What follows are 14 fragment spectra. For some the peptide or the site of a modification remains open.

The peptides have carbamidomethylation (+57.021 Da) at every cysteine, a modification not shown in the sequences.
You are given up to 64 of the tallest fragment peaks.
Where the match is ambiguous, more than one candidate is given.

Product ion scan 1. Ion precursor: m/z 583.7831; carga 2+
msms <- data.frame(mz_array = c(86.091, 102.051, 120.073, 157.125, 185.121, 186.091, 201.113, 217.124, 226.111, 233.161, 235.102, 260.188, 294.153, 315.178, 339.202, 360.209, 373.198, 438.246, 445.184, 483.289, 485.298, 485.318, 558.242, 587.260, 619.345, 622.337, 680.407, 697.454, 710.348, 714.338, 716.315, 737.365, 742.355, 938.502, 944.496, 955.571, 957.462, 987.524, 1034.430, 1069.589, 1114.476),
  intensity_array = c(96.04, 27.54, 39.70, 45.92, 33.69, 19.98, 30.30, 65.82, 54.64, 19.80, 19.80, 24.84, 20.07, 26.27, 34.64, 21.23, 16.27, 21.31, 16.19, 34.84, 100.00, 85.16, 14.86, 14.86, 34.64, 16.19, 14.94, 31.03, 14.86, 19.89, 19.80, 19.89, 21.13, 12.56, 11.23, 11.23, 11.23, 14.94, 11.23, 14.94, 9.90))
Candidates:
1) MPGKMGNIYR	possible, 45%
Fragment assignments:
| m/z | ion |
|---|---|
| 622.337 | y5 |
| 716.315 | b7 |
| 938.502 | y8 |

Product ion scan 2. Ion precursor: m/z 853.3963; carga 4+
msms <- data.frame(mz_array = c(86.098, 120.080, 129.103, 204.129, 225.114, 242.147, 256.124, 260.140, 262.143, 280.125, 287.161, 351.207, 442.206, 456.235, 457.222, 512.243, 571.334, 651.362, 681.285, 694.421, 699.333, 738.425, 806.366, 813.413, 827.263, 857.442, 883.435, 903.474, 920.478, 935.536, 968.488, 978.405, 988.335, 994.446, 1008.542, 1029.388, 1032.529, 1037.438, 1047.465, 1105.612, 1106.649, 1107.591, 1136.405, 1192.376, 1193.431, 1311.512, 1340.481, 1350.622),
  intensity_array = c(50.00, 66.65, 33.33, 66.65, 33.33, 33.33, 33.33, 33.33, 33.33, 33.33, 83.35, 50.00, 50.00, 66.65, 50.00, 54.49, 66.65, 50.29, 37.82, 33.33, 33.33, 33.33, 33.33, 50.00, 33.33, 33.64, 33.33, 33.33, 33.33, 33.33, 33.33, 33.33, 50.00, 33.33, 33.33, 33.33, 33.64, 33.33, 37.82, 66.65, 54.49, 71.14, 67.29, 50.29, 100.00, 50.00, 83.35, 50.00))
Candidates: no confident match

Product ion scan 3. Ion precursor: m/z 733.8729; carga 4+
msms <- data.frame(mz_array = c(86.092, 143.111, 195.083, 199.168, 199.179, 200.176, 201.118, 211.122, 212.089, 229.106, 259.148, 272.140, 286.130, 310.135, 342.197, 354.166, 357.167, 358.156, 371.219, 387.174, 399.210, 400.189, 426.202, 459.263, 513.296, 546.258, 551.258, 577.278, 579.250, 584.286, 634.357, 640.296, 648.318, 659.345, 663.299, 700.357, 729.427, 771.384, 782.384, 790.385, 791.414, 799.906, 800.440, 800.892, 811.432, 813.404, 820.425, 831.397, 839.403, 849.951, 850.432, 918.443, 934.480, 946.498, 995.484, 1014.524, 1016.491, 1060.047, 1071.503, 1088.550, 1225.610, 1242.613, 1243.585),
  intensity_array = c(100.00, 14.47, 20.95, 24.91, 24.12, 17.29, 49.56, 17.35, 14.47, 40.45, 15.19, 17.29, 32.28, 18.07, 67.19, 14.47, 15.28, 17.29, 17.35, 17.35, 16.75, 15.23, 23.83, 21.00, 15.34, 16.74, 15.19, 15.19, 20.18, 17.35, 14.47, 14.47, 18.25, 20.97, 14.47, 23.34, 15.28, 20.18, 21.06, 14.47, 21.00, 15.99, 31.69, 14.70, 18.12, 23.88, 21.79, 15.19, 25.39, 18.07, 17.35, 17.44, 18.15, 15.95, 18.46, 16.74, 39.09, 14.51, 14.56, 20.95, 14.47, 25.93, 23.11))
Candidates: unknown

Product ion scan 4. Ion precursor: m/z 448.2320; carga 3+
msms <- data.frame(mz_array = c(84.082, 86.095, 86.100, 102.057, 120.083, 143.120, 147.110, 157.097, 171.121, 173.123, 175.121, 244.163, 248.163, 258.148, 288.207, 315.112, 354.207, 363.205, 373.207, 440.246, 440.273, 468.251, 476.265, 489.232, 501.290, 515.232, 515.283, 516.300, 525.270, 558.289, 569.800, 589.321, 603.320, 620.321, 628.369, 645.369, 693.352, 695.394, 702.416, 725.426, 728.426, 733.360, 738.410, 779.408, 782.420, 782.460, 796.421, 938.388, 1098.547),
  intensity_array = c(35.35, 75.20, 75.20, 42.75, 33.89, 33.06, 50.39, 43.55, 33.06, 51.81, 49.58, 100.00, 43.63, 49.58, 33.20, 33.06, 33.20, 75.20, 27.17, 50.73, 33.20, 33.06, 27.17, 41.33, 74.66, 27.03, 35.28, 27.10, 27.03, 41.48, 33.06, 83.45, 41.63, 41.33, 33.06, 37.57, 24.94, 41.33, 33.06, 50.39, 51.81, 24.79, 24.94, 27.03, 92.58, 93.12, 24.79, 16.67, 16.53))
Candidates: not identified

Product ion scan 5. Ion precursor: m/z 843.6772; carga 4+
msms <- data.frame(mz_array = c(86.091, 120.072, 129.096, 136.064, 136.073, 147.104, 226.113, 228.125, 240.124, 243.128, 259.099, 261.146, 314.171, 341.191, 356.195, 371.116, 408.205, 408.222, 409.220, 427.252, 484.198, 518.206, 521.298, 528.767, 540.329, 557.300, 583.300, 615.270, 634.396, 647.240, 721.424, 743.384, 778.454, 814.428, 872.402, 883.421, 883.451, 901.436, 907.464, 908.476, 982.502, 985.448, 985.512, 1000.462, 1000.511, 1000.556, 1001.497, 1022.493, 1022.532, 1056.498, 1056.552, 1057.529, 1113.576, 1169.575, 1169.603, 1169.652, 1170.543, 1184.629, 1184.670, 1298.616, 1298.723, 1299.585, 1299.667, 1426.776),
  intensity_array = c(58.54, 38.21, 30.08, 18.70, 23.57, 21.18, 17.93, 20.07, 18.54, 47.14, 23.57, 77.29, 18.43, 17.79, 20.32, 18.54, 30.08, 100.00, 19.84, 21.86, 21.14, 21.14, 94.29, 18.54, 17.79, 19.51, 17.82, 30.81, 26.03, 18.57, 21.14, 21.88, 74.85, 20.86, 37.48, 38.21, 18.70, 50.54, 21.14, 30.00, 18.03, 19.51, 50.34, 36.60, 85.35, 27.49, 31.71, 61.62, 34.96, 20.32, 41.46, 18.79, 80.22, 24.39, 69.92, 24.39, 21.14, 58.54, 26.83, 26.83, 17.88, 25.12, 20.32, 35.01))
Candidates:
1) KPPTFGDASVIALELLNSGYEFDEGSIIFNK	probable, 90%
Precursor error: -5.2 ppm
Protein match: ATP synthase F(1) complex subunit gamma, mitochondrial (ATP5F1C, P36542)
Residues: 159-189
Fragment assignments:
| m/z | ion |
|---|---|
| 136.073 | imm(Y) |
| 314.171 | int. ALE |
| 408.222 | y3 |
| 427.252 | int. IALE |
| 521.298 | y4 |
| 557.300 | b11^2 |
| 634.396 | y5 |
| 721.424 | y6 |
| 743.384 | b7 |
| 778.454 | y7 |
| 883.421 | b9-H2O |
| 901.436 | b9 |
| 982.502 | b10-H2O |
| 1000.511 | b10 |
| 1022.532 | y9 |
| 1113.576 | b11 |
| 1169.575 | y10 |
| 1184.629 | b12 |
| 1298.616 | y11 |
| 1426.776 | b14 |

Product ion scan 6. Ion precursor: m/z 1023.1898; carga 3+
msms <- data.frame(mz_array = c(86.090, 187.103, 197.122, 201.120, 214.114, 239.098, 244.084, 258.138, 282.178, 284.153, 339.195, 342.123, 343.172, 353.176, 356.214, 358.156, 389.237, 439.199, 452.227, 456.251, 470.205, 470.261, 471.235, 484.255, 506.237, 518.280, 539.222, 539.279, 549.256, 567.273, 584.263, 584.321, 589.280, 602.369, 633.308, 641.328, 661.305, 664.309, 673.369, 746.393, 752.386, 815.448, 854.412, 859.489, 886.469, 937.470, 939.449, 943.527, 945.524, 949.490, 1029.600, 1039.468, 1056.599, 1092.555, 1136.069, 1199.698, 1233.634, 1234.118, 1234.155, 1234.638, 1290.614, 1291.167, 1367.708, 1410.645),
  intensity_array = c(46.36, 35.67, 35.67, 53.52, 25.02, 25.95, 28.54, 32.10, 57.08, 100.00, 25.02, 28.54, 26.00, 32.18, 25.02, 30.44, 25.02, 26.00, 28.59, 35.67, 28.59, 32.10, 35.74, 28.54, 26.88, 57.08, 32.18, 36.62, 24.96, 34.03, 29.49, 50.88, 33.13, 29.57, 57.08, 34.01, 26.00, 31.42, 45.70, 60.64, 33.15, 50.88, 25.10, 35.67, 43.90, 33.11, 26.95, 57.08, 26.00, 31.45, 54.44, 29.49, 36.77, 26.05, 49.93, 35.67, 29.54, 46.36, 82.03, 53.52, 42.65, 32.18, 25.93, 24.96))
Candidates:
1) VSLTSNPVSWVNNFGHEGLGLLLDELEK	probable, 90%
Precursor error: -6.1 ppm
Protein match: Protein diaphanous homolog 2 (DIAPH2, O60879)
Residues: 188-215
Fragment assignments:
| m/z | ion |
|---|---|
| 282.178 | b3-H2O |
| 389.237 | y3 |
| 470.261 | b5-H2O |
| 518.280 | y4 |
| 633.308 | y5 |
| 746.393 | y6 |
| 859.489 | y7 |
| 949.490 | y17^2 |
| 1029.600 | y9 |
| 1199.698 | y11 |
| 1233.634 | y22^2 |

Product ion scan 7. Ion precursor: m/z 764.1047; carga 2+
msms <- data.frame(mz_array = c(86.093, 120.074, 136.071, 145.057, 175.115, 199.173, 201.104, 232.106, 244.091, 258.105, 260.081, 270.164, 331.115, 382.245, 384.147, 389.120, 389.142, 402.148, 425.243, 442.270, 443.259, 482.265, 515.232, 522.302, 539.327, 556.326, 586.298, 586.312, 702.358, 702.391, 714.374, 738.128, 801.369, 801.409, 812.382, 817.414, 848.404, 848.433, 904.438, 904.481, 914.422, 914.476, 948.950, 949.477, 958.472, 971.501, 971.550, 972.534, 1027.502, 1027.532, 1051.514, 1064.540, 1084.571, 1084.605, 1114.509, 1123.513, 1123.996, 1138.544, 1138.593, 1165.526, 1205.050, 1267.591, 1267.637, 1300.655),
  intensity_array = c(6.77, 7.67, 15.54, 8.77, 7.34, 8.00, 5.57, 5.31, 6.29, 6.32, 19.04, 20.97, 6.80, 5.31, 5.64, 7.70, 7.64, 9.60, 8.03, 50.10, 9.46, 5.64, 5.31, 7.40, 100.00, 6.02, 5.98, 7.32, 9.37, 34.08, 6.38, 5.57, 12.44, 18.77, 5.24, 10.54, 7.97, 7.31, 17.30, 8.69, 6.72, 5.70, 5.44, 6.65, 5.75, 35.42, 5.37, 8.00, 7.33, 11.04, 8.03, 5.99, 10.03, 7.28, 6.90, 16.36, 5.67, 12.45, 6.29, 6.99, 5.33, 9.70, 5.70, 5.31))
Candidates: no confident match

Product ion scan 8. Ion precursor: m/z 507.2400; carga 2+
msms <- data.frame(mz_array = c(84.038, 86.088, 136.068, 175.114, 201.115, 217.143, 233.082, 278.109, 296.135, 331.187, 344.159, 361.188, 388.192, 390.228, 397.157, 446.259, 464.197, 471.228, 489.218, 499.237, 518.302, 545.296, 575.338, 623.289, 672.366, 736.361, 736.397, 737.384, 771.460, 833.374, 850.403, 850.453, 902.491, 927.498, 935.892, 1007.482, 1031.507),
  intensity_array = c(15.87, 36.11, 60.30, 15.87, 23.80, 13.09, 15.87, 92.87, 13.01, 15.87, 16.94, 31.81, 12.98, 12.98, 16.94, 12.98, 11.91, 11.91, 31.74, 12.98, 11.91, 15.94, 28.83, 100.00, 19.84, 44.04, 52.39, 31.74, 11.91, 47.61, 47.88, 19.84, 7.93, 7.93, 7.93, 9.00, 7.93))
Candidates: unknown

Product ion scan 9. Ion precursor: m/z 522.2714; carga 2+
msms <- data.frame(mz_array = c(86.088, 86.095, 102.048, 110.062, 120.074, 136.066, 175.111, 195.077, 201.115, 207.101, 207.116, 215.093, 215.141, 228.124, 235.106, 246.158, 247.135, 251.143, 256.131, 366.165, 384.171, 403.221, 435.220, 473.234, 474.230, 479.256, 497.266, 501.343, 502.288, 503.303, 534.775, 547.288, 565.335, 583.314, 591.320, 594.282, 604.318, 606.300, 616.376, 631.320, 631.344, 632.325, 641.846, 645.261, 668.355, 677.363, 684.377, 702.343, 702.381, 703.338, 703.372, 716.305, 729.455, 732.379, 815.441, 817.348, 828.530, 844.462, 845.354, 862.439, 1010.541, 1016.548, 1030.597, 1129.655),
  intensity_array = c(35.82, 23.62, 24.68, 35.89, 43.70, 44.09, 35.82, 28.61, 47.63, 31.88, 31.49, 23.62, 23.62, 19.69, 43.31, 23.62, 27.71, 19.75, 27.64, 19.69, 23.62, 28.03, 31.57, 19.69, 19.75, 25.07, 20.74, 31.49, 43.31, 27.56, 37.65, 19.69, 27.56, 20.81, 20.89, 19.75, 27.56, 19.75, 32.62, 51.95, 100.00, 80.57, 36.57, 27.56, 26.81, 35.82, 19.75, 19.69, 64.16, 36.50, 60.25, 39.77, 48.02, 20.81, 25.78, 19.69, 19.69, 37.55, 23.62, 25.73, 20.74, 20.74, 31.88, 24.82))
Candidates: unknown

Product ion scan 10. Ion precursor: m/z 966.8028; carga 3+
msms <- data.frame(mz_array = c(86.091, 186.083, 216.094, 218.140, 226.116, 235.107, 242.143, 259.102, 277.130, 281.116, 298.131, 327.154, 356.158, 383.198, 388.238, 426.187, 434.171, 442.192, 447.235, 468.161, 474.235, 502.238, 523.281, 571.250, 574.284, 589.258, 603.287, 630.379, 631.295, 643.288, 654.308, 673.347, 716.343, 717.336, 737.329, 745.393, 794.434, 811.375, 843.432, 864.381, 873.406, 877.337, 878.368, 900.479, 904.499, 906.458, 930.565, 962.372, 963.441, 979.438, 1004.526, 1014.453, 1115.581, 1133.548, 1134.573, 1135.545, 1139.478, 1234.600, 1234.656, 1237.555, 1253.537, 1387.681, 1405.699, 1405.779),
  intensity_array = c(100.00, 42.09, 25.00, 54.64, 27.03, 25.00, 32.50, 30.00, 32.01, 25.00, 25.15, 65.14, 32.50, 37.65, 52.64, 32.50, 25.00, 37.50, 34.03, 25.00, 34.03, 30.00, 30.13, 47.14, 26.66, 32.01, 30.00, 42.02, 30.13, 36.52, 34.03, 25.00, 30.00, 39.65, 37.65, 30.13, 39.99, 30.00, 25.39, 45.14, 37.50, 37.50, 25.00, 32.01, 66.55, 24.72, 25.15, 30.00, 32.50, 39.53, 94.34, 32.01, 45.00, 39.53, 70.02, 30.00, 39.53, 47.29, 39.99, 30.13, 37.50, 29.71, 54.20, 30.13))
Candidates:
1) NTSQKM(+15.99)FVNTKAVQGVTVDPYFHDR	possible, 40%
2) FDPTQFQDCIIQGLTETGTDLEAVAK picked at isotope +1	unlikely, 20%
Another sequence also explains some of the peaks.
Fragment assignments, assuming the first:
| m/z | ion |
|---|---|
| 216.094 | b2 |
| 574.284 | y4 |
| 717.336 | y12^2 |
| 737.329 | y5 |
| 1234.600 | y21^2 |

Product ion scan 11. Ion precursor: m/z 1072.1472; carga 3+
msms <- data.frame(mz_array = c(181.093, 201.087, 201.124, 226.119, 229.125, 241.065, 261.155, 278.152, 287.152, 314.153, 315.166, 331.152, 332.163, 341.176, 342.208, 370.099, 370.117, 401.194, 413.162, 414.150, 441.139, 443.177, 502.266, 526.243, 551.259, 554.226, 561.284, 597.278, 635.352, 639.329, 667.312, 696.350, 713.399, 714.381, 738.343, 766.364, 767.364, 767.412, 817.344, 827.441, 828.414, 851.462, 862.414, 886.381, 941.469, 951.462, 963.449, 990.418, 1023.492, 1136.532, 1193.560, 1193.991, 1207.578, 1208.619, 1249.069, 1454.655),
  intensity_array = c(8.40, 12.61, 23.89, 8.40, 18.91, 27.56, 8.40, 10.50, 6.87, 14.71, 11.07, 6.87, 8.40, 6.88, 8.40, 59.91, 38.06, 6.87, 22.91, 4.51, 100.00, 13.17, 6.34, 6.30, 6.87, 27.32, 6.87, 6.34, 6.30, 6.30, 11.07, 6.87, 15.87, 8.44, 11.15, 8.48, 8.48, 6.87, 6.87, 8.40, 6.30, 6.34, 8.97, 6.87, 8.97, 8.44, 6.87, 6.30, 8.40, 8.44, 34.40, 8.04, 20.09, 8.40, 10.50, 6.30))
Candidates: no peptide assigned

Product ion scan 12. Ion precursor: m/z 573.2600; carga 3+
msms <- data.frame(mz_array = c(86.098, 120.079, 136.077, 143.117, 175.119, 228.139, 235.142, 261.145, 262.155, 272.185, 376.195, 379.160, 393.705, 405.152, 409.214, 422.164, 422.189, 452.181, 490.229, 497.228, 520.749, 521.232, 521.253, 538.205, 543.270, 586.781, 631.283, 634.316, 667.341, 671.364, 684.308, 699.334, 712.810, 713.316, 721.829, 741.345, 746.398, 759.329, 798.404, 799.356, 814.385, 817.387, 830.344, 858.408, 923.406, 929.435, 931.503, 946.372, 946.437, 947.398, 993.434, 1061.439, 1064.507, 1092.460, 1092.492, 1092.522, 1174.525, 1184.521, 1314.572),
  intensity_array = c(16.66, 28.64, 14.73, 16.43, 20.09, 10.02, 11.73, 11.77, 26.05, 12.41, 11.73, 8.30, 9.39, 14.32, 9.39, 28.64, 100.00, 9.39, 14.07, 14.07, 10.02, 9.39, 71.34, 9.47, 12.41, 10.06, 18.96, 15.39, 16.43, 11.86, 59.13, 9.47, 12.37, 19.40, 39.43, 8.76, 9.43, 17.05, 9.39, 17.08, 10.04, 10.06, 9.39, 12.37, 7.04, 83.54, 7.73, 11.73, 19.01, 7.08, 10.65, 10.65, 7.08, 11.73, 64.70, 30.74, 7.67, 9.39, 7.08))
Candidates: not identified

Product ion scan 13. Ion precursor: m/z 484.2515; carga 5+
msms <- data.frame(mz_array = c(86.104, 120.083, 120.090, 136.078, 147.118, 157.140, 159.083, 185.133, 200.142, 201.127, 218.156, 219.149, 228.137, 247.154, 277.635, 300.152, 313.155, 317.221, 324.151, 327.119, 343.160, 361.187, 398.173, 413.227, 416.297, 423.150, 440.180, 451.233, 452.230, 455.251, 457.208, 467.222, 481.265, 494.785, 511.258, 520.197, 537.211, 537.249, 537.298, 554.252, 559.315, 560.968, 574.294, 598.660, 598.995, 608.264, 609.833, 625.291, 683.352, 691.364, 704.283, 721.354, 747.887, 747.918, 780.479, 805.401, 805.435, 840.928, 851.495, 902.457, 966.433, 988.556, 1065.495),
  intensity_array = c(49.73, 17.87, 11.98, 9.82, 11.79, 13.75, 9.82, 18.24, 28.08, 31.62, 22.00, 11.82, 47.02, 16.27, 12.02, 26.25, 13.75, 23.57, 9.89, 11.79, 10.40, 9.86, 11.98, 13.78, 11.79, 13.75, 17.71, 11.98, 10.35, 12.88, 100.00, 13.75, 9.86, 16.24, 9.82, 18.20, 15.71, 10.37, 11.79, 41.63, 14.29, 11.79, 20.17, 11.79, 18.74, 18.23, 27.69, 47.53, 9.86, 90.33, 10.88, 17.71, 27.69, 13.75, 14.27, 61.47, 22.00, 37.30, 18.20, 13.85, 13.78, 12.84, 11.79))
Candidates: none found

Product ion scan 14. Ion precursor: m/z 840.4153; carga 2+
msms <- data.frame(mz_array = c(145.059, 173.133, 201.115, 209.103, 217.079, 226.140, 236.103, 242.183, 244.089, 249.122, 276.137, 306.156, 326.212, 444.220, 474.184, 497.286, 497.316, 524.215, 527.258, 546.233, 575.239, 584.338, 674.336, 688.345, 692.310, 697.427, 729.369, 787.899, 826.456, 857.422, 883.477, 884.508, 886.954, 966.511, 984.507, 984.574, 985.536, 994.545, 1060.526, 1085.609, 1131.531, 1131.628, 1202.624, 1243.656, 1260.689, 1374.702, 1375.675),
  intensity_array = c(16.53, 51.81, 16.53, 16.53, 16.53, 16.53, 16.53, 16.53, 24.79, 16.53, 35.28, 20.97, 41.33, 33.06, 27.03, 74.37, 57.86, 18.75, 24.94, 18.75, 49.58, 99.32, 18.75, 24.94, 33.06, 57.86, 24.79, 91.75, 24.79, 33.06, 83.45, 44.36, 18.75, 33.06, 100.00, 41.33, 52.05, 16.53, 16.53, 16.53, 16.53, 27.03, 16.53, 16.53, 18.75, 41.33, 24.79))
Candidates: no peptide assigned

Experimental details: Source organism: Homo sapiens. Deep one-shot shotgun proteome profiling of a human induced pluripotent stem cell line using a two-meter monolithic silica C18 capillary column without prefractionation. Measurements were done in triplicate to build a customized protein database; there are no experimental groups. Tryptic digest of 4 µg cell lysate injected directly onto a 2 m, 100 µm i.d. monolithic silica C18 capillary column; 8 h gradient at 500 nL/min; TripleTOF 5600; triplicate measurements. Digestion protease: trypsin. Instrument | TripleTOF 5600.